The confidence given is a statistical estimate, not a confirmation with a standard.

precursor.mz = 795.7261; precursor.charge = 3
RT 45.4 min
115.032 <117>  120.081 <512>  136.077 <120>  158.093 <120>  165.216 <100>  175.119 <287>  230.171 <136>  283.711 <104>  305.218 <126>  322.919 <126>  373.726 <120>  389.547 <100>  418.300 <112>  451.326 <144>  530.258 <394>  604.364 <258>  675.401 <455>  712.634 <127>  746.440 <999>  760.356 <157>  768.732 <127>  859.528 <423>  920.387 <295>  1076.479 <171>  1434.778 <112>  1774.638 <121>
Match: [+304.2071]-LGEAALFSESGVC[+57.0215]TEPEER (confident)
Calculated monoisotopic mass: 2384.1490 Da
Intensity explained: 74%
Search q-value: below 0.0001
Fragment matches: 120.081 (F immonium) | 158.093 (y1-NH3) | 175.119 (y1) | 305.218 (cleaved tag) | 418.300 (b1) | 530.258 (y4) | 604.364 (b3) | 675.401 (b4) | 746.440 (b5) | 760.356 (y6) | 859.528 (b6) | 920.387 (y7) | 1076.479 (y9)

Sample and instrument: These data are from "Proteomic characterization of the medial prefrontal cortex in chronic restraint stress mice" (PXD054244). organism=Mus musculus. Sample conditions: material: medial prefrontal cortex. The proteins were cleaved with trypsin. What were the spectra measured on? Orbitrap Fusion Lumos.